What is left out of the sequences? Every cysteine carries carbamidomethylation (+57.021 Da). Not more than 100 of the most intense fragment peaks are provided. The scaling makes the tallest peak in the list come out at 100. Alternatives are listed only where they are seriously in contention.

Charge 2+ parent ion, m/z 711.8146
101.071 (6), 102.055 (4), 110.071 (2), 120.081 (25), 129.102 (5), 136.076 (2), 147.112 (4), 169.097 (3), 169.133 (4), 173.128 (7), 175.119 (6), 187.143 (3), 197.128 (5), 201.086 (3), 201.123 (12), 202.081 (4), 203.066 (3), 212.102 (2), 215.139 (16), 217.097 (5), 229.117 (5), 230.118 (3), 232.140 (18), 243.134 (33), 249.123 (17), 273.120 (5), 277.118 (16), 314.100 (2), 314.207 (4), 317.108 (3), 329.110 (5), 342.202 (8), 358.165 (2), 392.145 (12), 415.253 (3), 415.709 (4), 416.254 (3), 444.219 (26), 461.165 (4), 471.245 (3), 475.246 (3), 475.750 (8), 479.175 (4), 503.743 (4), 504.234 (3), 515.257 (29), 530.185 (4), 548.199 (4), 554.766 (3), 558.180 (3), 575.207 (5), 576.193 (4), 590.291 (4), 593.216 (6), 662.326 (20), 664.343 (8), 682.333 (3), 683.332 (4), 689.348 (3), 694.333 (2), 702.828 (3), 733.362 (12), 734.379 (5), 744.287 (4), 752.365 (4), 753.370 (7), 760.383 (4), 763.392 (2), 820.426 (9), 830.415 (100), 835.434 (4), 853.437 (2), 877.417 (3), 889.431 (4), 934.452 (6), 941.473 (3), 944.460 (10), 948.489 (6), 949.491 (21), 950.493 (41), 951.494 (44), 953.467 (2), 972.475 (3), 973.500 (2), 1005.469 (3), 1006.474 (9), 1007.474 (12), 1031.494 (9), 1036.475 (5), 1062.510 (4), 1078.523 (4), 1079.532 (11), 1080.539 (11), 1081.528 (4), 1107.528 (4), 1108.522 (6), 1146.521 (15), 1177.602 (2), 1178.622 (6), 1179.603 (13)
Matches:
1) FEDSNPAFAPDGR (prob. 0.99)
Elemental formula: C62H87N17O22; Mass error: -4.6 ppm; Explained intensity: 43%; Bond coverage: 10 of 12; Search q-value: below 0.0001; Precursor neutral mass: 1421.615 Da
Fragment annotation: 102.055 imm. E, 120.081 imm. F, 169.097 int. PA, 175.119 y1, 202.081 int. SN, 203.066 int. DS, 212.102 int. NP, 232.140 y2, 249.123 a2, 277.118 b2, 317.108 int. DSN, 392.145 b3, 415.709 y8^2, 444.219 y4, 461.165 b4-H2O, 479.175 b4, 515.257 y5, 575.207 b5-H2O, 576.193 b5-NH3, 593.216 b5, 662.326 y6, 733.362 y7, 744.287 b7-NH3, 830.415 y8, 944.460 y9, 1031.494 y10, 1146.521 y11

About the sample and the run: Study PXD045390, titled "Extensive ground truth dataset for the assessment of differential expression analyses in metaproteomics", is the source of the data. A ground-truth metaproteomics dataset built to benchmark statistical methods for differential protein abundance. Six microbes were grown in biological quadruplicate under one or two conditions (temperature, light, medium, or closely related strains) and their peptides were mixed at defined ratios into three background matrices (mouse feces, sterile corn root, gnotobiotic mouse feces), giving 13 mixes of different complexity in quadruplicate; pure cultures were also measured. Proteins were digested with trypsin. Instrument: Orbitrap Exploris 480 (fragmentation by HCD).